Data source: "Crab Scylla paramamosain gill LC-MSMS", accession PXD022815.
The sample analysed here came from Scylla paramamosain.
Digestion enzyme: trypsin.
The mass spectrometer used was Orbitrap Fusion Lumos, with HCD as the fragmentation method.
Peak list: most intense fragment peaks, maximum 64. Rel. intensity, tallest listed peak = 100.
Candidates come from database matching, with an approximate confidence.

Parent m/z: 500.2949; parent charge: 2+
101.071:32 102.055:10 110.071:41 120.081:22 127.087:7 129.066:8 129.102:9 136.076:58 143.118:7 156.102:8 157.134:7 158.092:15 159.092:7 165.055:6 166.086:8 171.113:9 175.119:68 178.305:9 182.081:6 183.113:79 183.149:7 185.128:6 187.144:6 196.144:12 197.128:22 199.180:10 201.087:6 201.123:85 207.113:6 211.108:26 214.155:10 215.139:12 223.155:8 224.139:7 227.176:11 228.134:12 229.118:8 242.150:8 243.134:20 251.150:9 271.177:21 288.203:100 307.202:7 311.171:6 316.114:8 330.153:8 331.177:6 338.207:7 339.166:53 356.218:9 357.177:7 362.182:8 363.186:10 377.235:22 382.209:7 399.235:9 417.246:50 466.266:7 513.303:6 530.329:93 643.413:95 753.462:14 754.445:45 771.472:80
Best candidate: EVQLLEIR
Certainty: 99%
Modified residues: none
Formula: C44H78N12O14
Theoretical neutral mass: 998.5760 Da
Precursor error: -0.8 ppm
Intensity explained: 68%
Backbone bonds with an ion: 6 of 7
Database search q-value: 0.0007
Protein's organism: Scylla paramamosain
Neutral mass: 998.575 Da
Residues the ladder does not order: E1-V2
Fragment matches: 288.20 [y2], 643.41 [y5], 530.33 [y4], 201.12 [a2], 771.47 [y6], 175.12 [y1], 339.17 [b3-18], 417.25 [y3], 754.45 [y6-17], 101.07 [imm(Q)], 211.11 [b2-18], 377.24 [y6-18^2+], 271.18 [y2-17], 243.13 [internal-LE], 158.09 [y1-17], 753.46 [y6-18], 215.14 [internal-LE-28], 228.13 [internal-VQ], 227.18 [internal-LL], 214.16 [internal-QL-28], 199.18 [internal-LL-28], 102.06 [a1], 399.24 [y3-18], 356.22 [internal-LLE], 242.15 [internal-QL], 229.12 [b2], 357.18 [b3], 338.21 [internal-LLE-18], 513.30 [y4-17]